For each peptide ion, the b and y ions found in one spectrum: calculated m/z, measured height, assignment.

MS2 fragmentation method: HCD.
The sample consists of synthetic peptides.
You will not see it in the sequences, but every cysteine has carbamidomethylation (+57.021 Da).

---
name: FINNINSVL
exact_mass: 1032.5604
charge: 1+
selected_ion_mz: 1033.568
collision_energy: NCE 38
mzs: [231.1703, 261.1598, 375.2027, 489.2456, 602.3297]
intensities: [4, 100, 88, 51, 22]
annotation: ["y2", "b2", "b3", "b4", "b5"]

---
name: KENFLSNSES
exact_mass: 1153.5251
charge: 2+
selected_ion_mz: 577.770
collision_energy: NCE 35
mzs: [106.0499, 235.0925, 258.1448, 316.6738, 322.1245, 360.1898, 372.1878, 417.2112, 436.1674, 460.7273, 519.2562, 523.1995, 632.3402, 636.2835, 719.3723, 833.4152, 920.4472, 1049.4899]
intensities: [100, 19, 19, 9, 16, 8, 24, 3, 2, 29, 57, 5, 88, 2, 40, 36, 31, 9]
annotation: ["y1", "y2", "b2", "b5++", "y3", "b6++", "b3", "b7++", "y4", "b8++", "b4", "y5", "b5", "y6", "b6", "b7", "b8", "b9"]

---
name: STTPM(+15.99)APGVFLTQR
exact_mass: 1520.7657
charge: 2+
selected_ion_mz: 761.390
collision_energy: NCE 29
mzs: [175.1190, 189.0870, 303.1775, 404.2252, 459.2638, 494.7823, 517.3093, 534.2228, 568.3000, 605.2599, 616.8264, 664.3777, 667.3503, 763.4461, 820.4676, 858.4026, 917.5203, 988.5574, 1118.5551, 1135.5929, 1232.6456, 1333.6932]
intensities: [4, 1, 2, 5, 6, 2, 3, 1, 2, 2, 100, 11, 13, 2, 5, 1, 77, 30, 1, 5, 13, 1]
annotation: ["y1", "b2", "y2", "y3", "y8++", "y9++", "y4", "b5", "y10++", "b6", "y11++", "y5", "y12++", "y6", "y7", "b9", "y8", "y9", "b11", "y10", "y11", "y12"]

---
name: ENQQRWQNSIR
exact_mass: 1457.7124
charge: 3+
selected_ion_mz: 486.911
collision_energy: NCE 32
mzs: [175.1190, 244.0928, 245.1426, 288.2030, 372.1514, 375.2350, 480.2621, 489.2780, 544.2914, 608.3207, 617.3365, 656.3110, 665.3422, 803.4158, 842.3904]
intensities: [31, 7, 1, 10, 2, 29, 85, 83, 100, 95, 31, 5, 33, 24, 3]
annotation: ["y1", "b2", "y4++", "y2", "b3", "y3", "y7++", "y4", "y8++", "y9++", "y5", "b5", "y10++", "y6", "b6"]

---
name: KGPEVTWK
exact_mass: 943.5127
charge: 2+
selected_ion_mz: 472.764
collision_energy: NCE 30
mzs: [147.1128, 186.1237, 333.1921, 380.2054, 399.7109, 408.7162, 412.2191, 434.2398, 511.2875, 533.3082, 612.3351, 662.3508, 759.4036, 798.4145, 816.4250]
intensities: [35, 9, 24, 30, 1, 2, 4, 23, 11, 14, 18, 7, 35, 21, 100]
annotation: ["y1", "b2", "y2", "y6++", "b7++", "y7++", "b4", "y3", "b5", "y4", "b6", "y5", "y6", "b7", "y7"]

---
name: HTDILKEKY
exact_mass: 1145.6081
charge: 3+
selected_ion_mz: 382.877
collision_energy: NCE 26
mzs: [182.0812, 239.1139, 284.1605, 310.1761, 340.7025, 354.1408, 354.7056, 397.2445, 419.2269, 439.2187, 454.7580, 467.2249, 483.2744, 505.2819, 567.3137, 580.3090, 680.3978, 708.4039, 793.4818, 837.4465, 908.5088]
intensities: [29, 14, 13, 19, 12, 65, 1, 36, 6, 40, 4, 100, 58, 22, 80, 23, 21, 4, 3, 4, 1]
annotation: ["y1", "b2", "y4++", "y2", "y5++", "b3", "b6++", "y6++", "b7++", "y3", "y7++", "b4", "b8++", "y8++", "y4", "b5", "y5", "b6", "y6", "b7", "y7"]

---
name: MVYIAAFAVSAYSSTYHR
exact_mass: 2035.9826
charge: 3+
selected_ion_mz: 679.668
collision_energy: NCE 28
mzs: [175.1190, 231.1162, 312.1779, 394.1795, 457.2118, 475.2412, 507.2636, 536.2463, 576.2889, 578.3007, 585.7805, 621.2991, 649.3378, 663.3209, 694.8333, 730.3519, 750.3529, 765.8704, 796.4062, 822.4125, 867.4433, 903.9441, 953.4783, 984.4534, 1071.4854, 1170.5538, 1241.5909, 1388.6593, 1459.6964, 1530.7335]
intensities: [13, 97, 10, 53, 2, 8, 9, 17, 11, 6, 14, 16, 6, 22, 32, 35, 44, 92, 3, 34, 6, 74, 13, 35, 100, 41, 30, 13, 3, 6]
annotation: ["y1", "b2", "y2", "b3", "y7++", "y3", "b4", "y9++", "y4", "b5", "y10++", "y11++", "b6", "y5", "y12++", "y13++", "y6", "y14++", "b7", "y15++", "b8", "y16++", "y17++", "y8", "y9", "y10", "y11", "y12", "y13", "y14"]

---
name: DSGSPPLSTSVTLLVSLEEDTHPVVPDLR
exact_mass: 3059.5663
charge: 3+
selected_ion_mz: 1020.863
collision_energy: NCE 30
mzs: [175.1190, 203.0663, 260.0877, 288.2030, 347.1198, 444.1725, 466.7693, 500.2827, 517.2931, 599.3511, 654.3093, 795.4723, 803.9072, 853.4414, 932.5312, 966.5255, 1017.0493, 1033.5789, 1110.0995, 1148.6058, 1160.6234, 1204.1394, 1309.2078, 1357.7341, 1406.6910, 1606.8071, 1705.8755]
intensities: [6, 14, 8, 100, 5, 3, 4, 51, 3, 8, 4, 80, 4, 5, 9, 5, 4, 11, 5, 4, 4, 8, 16, 22, 4, 9, 4]
annotation: ["y1", "b2", "b3", "y2", "b4", "b5", "y8++", "y4", "y9++", "y5", "b7", "y7", "y14++", "y15++", "y8", "y17++", "y18++", "y9", "y20++", "y10", "y21++", "y22++", "y24++", "y25++", "y12", "y14", "y15"]

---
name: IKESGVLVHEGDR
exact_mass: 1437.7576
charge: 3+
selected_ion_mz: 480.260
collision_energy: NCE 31
mzs: [175.1190, 242.1863, 307.1381, 347.1674, 476.2100, 534.7753, 599.2966, 613.2689, 663.3441, 712.3373, 825.4213]
intensities: [65, 17, 32, 20, 41, 47, 100, 69, 45, 36, 39]
annotation: ["y1", "b2", "y5++", "y3", "y4", "y10++", "y11++", "y5", "y12++", "y6", "y7"]

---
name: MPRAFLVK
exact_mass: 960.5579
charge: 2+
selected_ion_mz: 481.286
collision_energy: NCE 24
mzs: [147.1128, 229.1005, 246.1812, 302.1572, 358.6992, 359.2653, 367.2396, 385.2016, 408.2335, 415.7660, 456.2387, 506.3337, 577.3708, 603.3072, 716.3912, 733.4719, 815.4597, 830.5247]
intensities: [87, 1, 28, 2, 13, 3, 2, 2, 5, 9, 1, 1, 2, 11, 76, 1, 100, 8]
annotation: ["y1", "b2", "y2", "b5++", "b6++", "y3", "y6++", "b3", "b7++", "y7++", "b4", "y4", "y5", "b5", "b6", "y6", "b7", "y7"]

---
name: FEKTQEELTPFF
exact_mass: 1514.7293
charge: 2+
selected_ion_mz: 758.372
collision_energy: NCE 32
mzs: [166.0863, 277.1183, 313.1547, 382.1847, 405.2133, 410.2074, 446.7060, 503.2480, 506.2609, 511.2551, 553.7719, 602.2982, 634.3195, 675.8325, 763.3621, 882.4244, 892.4047, 1005.4888, 1106.5364, 1203.5892, 1239.6256, 1350.6576]
intensities: [11, 8, 47, 1, 5, 100, 5, 2, 8, 16, 4, 8, 5, 1, 9, 1, 14, 10, 21, 1, 1, 1]
annotation: ["y1", "b2", "y2", "b6++", "b3", "y3", "b7++", "b8++", "b4", "y4", "b9++", "b10++", "b5", "b11++", "b6", "y7", "b7", "b8", "b9", "b10", "y10", "b11"]

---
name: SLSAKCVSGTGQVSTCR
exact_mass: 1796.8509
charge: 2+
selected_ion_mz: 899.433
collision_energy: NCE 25
mzs: [175.1190, 201.1234, 523.2293, 647.3181, 720.3401, 746.3865, 755.8587, 799.3747, 807.3777, 890.4400, 965.4469, 1052.4789, 1151.5474, 1275.6361, 1311.5780, 1510.7101]
intensities: [14, 22, 35, 33, 33, 48, 30, 52, 39, 90, 39, 88, 36, 27, 100, 19]
annotation: ["y1", "b2", "y4", "b6", "y13++", "b7", "y14++", "y15++", "y7", "b9", "y9", "y10", "y11", "b13", "y12", "y14"]